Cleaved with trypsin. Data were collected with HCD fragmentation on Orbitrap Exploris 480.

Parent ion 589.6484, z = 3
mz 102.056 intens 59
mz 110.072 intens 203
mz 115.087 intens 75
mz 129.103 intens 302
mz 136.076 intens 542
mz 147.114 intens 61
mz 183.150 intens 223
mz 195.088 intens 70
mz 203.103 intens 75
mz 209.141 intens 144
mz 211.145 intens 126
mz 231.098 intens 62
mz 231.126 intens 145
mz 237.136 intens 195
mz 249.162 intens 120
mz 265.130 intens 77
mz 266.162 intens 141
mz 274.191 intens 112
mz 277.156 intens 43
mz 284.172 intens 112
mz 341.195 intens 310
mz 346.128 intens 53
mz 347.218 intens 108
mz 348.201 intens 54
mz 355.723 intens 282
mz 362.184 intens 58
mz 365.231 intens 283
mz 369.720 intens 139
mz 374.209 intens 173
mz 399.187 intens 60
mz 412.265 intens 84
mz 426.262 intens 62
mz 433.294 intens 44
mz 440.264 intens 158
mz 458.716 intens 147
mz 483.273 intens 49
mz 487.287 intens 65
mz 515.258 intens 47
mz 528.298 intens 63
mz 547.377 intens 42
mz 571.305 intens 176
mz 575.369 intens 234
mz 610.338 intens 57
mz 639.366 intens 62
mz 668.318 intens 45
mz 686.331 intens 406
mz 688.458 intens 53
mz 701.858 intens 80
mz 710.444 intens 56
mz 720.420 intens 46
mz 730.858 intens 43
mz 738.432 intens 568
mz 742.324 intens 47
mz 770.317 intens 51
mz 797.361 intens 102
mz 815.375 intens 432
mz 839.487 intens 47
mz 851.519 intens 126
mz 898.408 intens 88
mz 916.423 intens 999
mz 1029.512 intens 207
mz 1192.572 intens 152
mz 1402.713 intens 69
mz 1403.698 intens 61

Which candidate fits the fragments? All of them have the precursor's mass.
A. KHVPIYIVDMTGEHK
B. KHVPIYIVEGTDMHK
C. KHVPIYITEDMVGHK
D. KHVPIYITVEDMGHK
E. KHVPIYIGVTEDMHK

C: KHVPIYITEDMVGHK.

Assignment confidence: 0.99
Interpreted peaks:
102.056 E immonium
110.072 H immonium
129.103 y1-H2O
136.076 Y immonium
147.114 y1
183.150 internal PI-CO
195.088 internal GH
203.103 internal TE-CO
209.141 internal HV-CO
211.145 internal PI
231.098 internal TE
237.136 internal HV
249.162 internal IY-CO
266.162 b2
277.156 internal IY
284.172 y2
341.195 y3
346.128 internal TED
347.218 b3-H2O
348.201 b3-NH3
365.231 b3
369.720 b6++
374.209 internal PIY
399.187 y7-H2O++
426.262 b7++
440.264 y4
458.716 y8++
515.258 y9++
547.377 a5
571.305 y5
575.369 b5
668.318 y6-H2O
686.331 y6
701.858 y12++
720.420 b6-H2O
738.432 b6
797.361 y7-H2O
815.375 y7
851.519 b7
898.408 y8-H2O
916.423 y8
1029.512 y9
1192.572 y10
1402.713 y12